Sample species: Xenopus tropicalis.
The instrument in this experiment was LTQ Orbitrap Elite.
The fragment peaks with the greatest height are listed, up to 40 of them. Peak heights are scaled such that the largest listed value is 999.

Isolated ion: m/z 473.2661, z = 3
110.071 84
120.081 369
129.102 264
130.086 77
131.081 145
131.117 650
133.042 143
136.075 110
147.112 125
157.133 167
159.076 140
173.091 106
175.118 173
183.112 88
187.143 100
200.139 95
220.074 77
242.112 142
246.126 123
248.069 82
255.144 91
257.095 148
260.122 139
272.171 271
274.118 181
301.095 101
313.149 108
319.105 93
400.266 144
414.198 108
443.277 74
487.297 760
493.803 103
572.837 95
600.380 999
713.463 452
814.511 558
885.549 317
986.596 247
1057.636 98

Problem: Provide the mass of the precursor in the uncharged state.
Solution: Take the m/z, subtract 1.00728, multiply what remains by 3, and you get 1416.776 Da.

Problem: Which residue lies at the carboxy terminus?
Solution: That is arginine (R).

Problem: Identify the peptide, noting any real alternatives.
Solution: LC[+57.0215]SATATILSKPR
Estimated probability: 99%

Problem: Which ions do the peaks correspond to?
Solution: internal-SA-CO at 131.081, C(cam) immonium at 133.042, internal-SA at 159.076, internal-AT at 173.091, y1 at 175.118, internal-C[+57.0215]S-CO at 220.074, internal-SAT-H2O at 242.112, a2 at 246.126, internal-C[+57.0215]S at 248.069, y2-NH3 at 255.144, internal-SAT at 260.122, y2 at 272.171, b2 at 274.118, internal-C[+57.0215]SA-H2O at 301.095, internal-C[+57.0215]SA at 319.105, y3 at 400.266, y8 2+ at 443.277, y4 at 487.297, y9 2+ at 493.803, y11 2+ at 572.837, y5 at 600.380, y6 at 713.463, y7 at 814.511, y8 at 885.549, y9 at 986.596, y10 at 1057.636